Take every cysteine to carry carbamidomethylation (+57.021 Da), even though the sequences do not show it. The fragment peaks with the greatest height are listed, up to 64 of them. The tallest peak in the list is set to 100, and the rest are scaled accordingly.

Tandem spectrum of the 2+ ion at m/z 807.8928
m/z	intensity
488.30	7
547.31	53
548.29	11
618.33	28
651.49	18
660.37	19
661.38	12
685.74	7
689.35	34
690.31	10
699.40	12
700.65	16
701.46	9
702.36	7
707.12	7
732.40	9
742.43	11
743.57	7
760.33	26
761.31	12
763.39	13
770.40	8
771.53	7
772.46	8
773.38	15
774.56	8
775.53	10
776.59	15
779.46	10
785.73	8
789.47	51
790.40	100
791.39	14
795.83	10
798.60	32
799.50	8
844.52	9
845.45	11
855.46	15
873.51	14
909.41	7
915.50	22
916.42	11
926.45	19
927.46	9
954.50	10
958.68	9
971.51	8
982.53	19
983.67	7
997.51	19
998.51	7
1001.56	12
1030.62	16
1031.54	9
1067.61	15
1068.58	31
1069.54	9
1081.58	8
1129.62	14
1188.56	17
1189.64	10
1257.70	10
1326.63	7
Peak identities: y4 547.31 | y4 isotope 548.29 | y5 618.33 | y6 689.35 | y6 isotope 690.31 | b6 or y7-H2O 742.43 | y7 760.33 | y7 isotope 761.31 | prec-H2O^2+ 798.60 | b7 855.46 | y8 873.51 | b8-NH3 909.41 | b8 926.45 | b8 isotope 927.46 | b9 997.51 | b9 isotope 998.51 | y9 1001.56 | b10 1068.58 | b10 isotope 1069.54 | y10 1129.62 | y11 1257.70
Leading candidate: DELQQQLAAADEQR (99%)
PTMs: none; Monoisotopic mass: 1613.7645 Da; Precursor mass error: +4.0 ppm; Bond coverage: 8 of 13; Measured neutral mass: 1613.771 Da

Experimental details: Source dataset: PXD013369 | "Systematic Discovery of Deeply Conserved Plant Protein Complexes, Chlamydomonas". The specimen is from Chlamydomonas reinhardtii. Sample conditions: run type: fraction series; material: whole cells; fraction: 50. Enzyme used for proteolysis: trypsin. The spectra were recorded with CID fragmentation. MS2 resolution: low (0.5 m/z tolerance).